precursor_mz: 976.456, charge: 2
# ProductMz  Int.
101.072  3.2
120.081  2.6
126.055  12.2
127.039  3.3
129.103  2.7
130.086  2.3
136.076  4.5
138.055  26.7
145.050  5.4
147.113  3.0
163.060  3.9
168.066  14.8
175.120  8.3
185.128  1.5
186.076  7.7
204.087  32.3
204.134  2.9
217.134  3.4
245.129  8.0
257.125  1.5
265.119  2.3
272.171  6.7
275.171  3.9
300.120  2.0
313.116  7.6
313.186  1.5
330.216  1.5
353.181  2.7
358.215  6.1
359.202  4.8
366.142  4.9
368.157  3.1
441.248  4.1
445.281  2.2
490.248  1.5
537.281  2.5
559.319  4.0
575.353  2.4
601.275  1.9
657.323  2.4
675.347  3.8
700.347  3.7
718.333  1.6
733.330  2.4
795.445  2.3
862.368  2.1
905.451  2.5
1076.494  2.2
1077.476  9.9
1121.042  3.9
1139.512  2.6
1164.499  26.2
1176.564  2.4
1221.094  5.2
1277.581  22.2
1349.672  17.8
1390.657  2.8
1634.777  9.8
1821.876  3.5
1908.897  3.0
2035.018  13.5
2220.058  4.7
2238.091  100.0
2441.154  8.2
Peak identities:
m/z 175.120: y1
m/z 272.171: y2
m/z 359.202: y3
m/z 490.248: y4
m/z 733.330: y6
m/z 862.368: y7
m/z 1077.476: y9
m/z 1164.499: y10
m/z 1277.581: y11
m/z 1390.657: y12
m/z 1634.777: y14
m/z 675.347: b6
m/z 601.275: y5-H2O
m/z 300.120: b3-H2O
m/z 657.323: b6-H2O
m/z 358.215: PFI internal
m/z 101.072: imm(Q)
m/z 120.081: imm(F)
Leading candidate: TSEPFILSSQENEMSPR 0.99
Elemental formula: C82H130N22O31S; Calculated monoisotopic mass: 1950.8993 Da; Matched intensity: 25%; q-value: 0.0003; Source protein: Lipophosphoglycan biosynthetic protein, putative (Tb03.28C22.1060, Q57W94); Protein positions: 598-614

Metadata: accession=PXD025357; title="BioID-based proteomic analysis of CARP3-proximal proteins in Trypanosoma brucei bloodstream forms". Taxonomy: Trypanosoma brucei. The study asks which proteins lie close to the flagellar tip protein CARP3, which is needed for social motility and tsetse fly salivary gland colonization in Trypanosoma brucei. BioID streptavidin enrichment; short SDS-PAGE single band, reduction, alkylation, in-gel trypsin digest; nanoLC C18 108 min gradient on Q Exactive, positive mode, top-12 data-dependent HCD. Sample details: material: cells; time: bloodstream form. Enzymatic digestion was performed using trypsin. Acquired on Q Exactive. Fragment m/z values are singly charged equivalents where a charge could be assigned, and as recorded otherwise.